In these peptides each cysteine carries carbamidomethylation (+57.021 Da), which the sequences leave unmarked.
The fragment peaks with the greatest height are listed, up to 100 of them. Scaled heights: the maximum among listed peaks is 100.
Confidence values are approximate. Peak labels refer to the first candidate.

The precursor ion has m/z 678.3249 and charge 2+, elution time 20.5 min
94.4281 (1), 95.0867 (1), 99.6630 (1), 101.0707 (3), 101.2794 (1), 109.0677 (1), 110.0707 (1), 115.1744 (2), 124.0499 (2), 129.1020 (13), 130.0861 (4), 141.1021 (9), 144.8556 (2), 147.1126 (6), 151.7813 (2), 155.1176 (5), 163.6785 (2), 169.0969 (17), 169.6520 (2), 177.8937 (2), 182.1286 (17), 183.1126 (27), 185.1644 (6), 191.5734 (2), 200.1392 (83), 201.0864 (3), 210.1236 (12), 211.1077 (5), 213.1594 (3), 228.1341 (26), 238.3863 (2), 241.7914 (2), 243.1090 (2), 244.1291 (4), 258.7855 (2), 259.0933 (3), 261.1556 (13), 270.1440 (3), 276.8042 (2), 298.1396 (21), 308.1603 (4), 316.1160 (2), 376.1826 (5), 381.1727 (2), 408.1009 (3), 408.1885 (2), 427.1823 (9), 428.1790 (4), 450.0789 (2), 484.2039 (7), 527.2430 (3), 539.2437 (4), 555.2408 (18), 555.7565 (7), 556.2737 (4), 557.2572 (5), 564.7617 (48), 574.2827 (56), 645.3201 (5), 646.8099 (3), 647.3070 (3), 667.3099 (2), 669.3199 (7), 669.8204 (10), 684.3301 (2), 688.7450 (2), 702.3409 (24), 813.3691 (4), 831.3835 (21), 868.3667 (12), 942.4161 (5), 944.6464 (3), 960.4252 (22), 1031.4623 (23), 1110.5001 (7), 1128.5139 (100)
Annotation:
m/z 101.0707: a(1)+
m/z 129.1020: y(1)-H2O+
m/z 130.0861: y(1)-NH3+
m/z 141.1021: PA-CO internal
m/z 147.1126: y(1)+
m/z 169.0969: PA internal
m/z 200.1392: a(2)+
m/z 201.0864: AE internal
m/z 210.1236: b(2)-H2O+
m/z 211.1077: b(2)-NH3+
m/z 228.1341: b(2)+
m/z 244.1291: y(2)-NH3+
m/z 259.0933: EE internal
m/z 261.1556: y(2)+
m/z 270.1440: APT internal
m/z 298.1396: PAE internal
m/z 308.1603: b(3)-NH3+
m/z 316.1160: EEG internal
m/z 376.1826: y(3)+
m/z 427.1823: PAEE internal
m/z 428.1790: PTDN internal
m/z 484.2039: PAEEG internal
m/z 555.2408: PAEEGA internal
m/z 555.7565: y(11)-H2O++
m/z 556.2737: y(5)-H2O+
m/z 557.2572: y(5)-NH3+
m/z 564.7617: y(11)++
m/z 574.2827: y(5)+
m/z 645.3201: y(6)+
m/z 669.3199: precursor-H2O++
m/z 669.8204: precursor-H2O++ M+1
m/z 684.3301: y(7)-H2O+
m/z 702.3409: y(7)+
m/z 813.3691: y(8)-H2O+
m/z 831.3835: y(8)+
m/z 942.4161: y(9)-H2O+
m/z 960.4252: y(9)+
m/z 1031.4623: y(10)+
m/z 1110.5001: y(11)-H2O+
m/z 1128.5139: y(11)+
Match: QVPAEEGAPTDNK (confidence 0.99)
PTMs: none
Formula: C56H90N16O23
Calculated monoisotopic mass: 1354.6365 Da
Intensity explained: 83%
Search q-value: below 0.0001
Precursor neutral mass: 1354.635 Da
Order not shown by the fragments: Q1-V2, P9-T10

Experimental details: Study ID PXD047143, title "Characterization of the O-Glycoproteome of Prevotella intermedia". Biological source: Prevotella intermedia ATCC 25611 = DSM 20706. Experimental condition: strain: ATCC 25611. The peptides result from digestion with trypsin. Acquisition was done on Orbitrap Fusion Lumos.